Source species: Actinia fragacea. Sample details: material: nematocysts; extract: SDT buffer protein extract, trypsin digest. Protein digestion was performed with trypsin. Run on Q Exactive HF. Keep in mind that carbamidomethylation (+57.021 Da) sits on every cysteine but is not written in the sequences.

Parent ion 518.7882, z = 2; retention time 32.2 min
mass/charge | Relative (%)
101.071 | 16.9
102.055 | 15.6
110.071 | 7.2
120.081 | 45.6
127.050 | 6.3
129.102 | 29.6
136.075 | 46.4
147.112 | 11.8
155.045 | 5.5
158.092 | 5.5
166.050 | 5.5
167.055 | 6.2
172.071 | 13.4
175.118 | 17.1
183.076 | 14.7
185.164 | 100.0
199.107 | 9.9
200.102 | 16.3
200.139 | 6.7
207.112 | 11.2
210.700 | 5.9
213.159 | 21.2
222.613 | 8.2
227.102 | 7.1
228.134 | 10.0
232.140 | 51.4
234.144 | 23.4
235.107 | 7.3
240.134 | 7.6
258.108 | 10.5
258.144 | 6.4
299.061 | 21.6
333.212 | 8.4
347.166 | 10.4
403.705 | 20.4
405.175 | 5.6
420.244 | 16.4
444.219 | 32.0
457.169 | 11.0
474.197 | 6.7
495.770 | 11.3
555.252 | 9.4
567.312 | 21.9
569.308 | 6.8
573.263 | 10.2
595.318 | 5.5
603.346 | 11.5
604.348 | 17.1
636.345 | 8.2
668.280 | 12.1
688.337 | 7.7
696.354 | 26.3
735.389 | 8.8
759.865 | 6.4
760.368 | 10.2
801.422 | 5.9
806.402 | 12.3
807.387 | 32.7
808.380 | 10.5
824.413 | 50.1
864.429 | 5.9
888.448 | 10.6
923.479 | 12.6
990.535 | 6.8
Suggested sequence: LVQEFSVSK [0.99]
Theoretical neutral mass: 1035.5601 Da; Explained intensity: 51%; Cleavages seen: 8 of 8; Measured neutral mass: 1035.562 Da
Annotation:
  101.071 imm Q
  102.055 imm E
  120.081 imm F
  129.102 y_1-H2O
  147.112 y_1
  185.164 a_2
  200.139 int VQ-CO
  207.112 int FS-CO
  213.159 b_2
  228.134 int VQ
  234.144 y_2
  235.107 int FS
  258.108 int QE
  333.212 y_3
  403.705 y_7-H2O²⁺
  405.175 int QEF
  420.244 y_4
  567.312 y_5
  696.354 y_6
  806.402 y_7-H2O
  807.387 y_7-NH3
  824.413 y_7
  923.479 y_8